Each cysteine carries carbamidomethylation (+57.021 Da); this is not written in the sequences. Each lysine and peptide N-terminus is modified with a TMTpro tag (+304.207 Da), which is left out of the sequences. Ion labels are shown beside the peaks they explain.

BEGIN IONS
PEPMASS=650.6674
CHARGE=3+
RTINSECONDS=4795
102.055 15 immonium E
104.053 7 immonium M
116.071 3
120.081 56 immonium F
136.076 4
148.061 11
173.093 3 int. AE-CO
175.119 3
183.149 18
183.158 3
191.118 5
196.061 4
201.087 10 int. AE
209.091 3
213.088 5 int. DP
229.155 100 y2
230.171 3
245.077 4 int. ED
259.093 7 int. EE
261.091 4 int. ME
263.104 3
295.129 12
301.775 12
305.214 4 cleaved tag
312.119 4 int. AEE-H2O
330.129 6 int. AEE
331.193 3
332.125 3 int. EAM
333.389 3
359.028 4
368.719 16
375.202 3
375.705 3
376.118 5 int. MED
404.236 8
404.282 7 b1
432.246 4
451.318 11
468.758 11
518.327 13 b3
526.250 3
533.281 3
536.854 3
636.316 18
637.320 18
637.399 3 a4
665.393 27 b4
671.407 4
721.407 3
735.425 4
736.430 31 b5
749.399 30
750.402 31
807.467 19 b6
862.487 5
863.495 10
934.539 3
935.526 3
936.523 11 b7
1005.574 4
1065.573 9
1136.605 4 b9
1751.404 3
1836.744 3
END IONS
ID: VGGFAAEEAMEDPIPI (very strong)
PTMs: only the fixed ones
Formula: C81[13C]7H137N17[15N]2O28S
Precursor error: +1.4 ppm
Bonds covered: 8 of 15
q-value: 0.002
Specificity: one end was not made by the enzyme

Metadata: Species of origin: Arabidopsis thaliana. Proteins were proteolysed with trypsin. Measured on Q Exactive HF (HCD).